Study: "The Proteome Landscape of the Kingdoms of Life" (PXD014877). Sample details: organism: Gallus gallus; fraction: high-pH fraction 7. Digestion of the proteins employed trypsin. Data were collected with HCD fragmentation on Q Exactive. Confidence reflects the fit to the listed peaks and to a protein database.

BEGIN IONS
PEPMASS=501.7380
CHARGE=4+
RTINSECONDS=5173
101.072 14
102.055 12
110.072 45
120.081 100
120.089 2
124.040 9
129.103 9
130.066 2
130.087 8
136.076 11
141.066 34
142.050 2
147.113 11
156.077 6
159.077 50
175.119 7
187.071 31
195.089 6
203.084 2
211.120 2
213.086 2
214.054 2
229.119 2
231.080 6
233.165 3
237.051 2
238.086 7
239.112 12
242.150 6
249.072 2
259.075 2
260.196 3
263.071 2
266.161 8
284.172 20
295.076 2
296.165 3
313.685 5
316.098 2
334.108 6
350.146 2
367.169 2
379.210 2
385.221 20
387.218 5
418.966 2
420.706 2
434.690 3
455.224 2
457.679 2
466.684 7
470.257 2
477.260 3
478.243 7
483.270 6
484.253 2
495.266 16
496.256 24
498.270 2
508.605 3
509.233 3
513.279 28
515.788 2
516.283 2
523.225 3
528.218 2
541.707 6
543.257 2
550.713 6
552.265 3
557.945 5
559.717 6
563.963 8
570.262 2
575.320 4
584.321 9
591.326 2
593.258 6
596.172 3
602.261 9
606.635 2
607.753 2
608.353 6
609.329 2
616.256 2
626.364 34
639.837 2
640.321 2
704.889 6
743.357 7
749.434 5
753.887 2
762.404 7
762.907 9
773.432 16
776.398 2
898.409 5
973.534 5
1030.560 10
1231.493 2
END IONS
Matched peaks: 101.072 is immonium Q; 102.055 is immonium E; 110.072 is immonium H; 120.081 is immonium F; 129.103 is y1-H2O; 130.087 is y1-NH3; 147.113 is y1; 159.077 is a2; 187.071 is b2; 195.089 is internal HG; 211.120 is internal TH-CO; 229.119 is internal DL; 239.112 is internal TH; 242.150 is internal LQ; 263.071 is internal M[+15.9949]D; 266.161 is y2-H2O; 284.172 is y2; 295.076 is internal M[+15.9949]M[+15.9949]; 313.685 is y5++; 316.098 is b3-H2O; 334.108 is b3; 379.210 is internal LQH; 385.221 is y3; 387.218 is y6++; 455.224 is y15++++; 470.257 is y12+++; 495.266 is y4-H2O; 496.256 is y4-NH3; 508.605 is y13+++; 513.279 is y4; 515.788 is y9++; 550.713 is b10-H2O++; 559.717 is b10++; 575.320 is y10-H2O++; 584.321 is y10++; 596.172 is b5; 606.635 is y15+++; 607.753 is b11-NH3++; 608.353 is y5-H2O; 609.329 is y5-NH3; 616.256 is b11++; 626.364 is y5; 639.837 is y11-NH3++; 704.889 is y12++; 753.887 is y13-NH3++; 762.404 is y13++; 762.907 is y13++ isotope; 773.432 is y6; 1030.560 is y9; 1231.493 is b11
Sequence: GEM[+15.9949]M[+15.9949]DLQHGSLFLQTHK (99%)
Modifications: oxidation on M3 and oxidation on M4
Formula: C85H134N24O28S2
Monoisotopic mass: 2002.9241 Da
Explained intensity: 72%
Bond coverage: 13 of 16
Source protein: L-lactate dehydrogenase B chain (LDHB, P00337)
Position in protein: 60-76
Species: Gallus gallus
Observed mass: 2002.923 Da
Residues the ladder does not order: G1-E2, L6-Q7, G9-S10